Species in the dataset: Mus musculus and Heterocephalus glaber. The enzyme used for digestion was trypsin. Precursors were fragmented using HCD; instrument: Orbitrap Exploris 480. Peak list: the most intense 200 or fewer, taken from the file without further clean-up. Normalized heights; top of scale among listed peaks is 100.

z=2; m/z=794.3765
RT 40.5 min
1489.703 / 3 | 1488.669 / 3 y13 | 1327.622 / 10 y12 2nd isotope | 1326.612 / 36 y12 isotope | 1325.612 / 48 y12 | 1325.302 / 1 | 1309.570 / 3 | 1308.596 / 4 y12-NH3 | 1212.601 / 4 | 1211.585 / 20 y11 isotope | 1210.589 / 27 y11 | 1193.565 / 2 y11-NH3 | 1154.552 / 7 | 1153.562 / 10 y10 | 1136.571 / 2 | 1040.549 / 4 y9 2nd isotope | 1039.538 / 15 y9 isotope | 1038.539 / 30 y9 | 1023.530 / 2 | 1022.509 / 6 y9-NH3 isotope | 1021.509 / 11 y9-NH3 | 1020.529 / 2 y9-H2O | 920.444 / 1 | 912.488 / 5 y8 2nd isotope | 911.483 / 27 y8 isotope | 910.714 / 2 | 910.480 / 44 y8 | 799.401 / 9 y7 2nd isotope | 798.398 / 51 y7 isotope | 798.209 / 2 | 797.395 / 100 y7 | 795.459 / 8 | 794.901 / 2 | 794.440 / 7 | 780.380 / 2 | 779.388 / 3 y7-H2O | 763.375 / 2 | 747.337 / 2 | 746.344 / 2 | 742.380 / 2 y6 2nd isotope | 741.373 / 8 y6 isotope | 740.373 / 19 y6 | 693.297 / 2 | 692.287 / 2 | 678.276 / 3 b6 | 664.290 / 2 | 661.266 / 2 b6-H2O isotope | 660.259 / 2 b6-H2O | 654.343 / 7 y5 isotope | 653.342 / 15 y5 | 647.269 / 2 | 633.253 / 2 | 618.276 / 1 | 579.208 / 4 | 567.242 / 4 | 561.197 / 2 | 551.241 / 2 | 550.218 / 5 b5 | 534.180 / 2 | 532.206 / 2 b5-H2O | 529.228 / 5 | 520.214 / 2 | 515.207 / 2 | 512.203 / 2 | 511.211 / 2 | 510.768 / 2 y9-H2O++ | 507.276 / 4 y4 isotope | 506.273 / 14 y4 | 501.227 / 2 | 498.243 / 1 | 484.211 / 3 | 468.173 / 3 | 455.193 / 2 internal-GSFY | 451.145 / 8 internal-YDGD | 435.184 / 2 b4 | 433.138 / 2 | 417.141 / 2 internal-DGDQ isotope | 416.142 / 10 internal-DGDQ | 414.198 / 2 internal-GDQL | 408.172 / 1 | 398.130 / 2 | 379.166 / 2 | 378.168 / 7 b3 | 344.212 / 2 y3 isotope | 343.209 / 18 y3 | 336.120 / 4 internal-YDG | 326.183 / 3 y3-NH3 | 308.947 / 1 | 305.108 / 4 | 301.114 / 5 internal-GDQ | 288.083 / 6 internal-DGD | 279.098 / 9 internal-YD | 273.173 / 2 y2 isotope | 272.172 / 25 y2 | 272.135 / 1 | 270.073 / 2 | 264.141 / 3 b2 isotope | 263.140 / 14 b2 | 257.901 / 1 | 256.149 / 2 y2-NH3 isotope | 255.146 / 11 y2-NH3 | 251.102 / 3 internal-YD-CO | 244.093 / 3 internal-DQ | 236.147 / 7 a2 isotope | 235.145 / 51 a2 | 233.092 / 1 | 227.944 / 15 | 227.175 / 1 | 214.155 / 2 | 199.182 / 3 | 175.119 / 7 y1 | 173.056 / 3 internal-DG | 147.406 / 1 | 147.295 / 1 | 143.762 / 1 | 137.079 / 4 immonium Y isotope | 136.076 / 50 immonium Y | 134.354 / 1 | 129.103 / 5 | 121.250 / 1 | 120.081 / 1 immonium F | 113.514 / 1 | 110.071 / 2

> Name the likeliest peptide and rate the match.
VYDGDQLGSFYAPR
Confidence in the match: very high, 99%
Other contenders: n/a